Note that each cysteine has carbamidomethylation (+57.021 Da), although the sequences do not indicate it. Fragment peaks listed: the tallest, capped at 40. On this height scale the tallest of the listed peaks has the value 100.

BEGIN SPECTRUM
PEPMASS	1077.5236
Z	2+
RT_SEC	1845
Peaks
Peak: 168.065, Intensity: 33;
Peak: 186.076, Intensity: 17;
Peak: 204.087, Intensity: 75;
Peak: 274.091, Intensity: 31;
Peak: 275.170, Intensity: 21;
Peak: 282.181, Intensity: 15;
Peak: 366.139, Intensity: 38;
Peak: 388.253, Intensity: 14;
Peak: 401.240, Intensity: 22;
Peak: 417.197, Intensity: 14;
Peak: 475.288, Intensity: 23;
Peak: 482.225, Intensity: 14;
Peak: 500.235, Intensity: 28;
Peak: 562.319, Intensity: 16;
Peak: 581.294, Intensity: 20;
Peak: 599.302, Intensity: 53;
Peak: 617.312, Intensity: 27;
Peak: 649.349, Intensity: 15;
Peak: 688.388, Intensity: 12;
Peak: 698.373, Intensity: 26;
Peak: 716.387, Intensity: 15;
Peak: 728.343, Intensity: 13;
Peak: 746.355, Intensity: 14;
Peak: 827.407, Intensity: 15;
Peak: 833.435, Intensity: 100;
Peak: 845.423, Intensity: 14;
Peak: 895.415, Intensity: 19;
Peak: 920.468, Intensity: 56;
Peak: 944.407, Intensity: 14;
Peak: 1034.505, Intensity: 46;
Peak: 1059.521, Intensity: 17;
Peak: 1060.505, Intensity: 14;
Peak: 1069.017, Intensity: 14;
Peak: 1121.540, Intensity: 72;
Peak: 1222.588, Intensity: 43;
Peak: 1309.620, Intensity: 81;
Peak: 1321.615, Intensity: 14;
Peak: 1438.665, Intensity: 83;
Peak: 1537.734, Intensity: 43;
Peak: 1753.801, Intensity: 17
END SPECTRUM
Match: VSITSEVESTSNSPSSSSLQK
Confidence in the match: very high, 99%
Elemental formula: C87H148N24O39 | Calculated monoisotopic mass: 2153.0336 Da | Mass error: -0.4 ppm | Share of listed intensity explained: 71% | Backbone bonds with an ion: 14 of 20 | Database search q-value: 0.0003 | Source protein: Copper-transporting ATPase 1 (ATP7A, Q04656) | Residues: 345-365 | Precursor neutral mass: 2153.033 Da | Order taken from the database: V1-T4, S5-E6, P14-S15, Q20-K21
Peak assignments:
m/z 833.435: y8
m/z 1438.665: y14
m/z 1309.620: y13
m/z 1121.540: y11
m/z 920.468: y9
m/z 599.302: b6-H2O
m/z 1034.505: y10
m/z 1537.734: y15
m/z 1222.588: y12
m/z 617.312: b6
m/z 698.373: b7-H2O
m/z 475.288: y4
m/z 401.240: b4
m/z 275.170: y2
m/z 1753.801: y17
m/z 562.319: y5
m/z 827.407: b8-H2O
m/z 649.349: y6
m/z 282.181: b3-H2O
m/z 716.387: b7
m/z 845.423: b8
m/z 1069.017: precursor-NH3²⁺
m/z 1321.615: b13
m/z 388.253: y3
m/z 417.197: internal TSEV
m/z 688.388: a7

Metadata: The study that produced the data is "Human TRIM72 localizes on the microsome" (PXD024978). Sample organism: Homo sapiens. Experimental condition: strain: HEK293T; material: TRIM72-bound microvesicle fraction (size exclusion chromatography); genotype: overexpression of 2xStrep-tagged human TRIM72; time: 48 h after transfection; extract: streptactin affinity purification and size exclusion fraction, FASP digest. The enzyme used for digestion was trypsin. Fragment spectra were generated by HCD and measured on Q Exactive.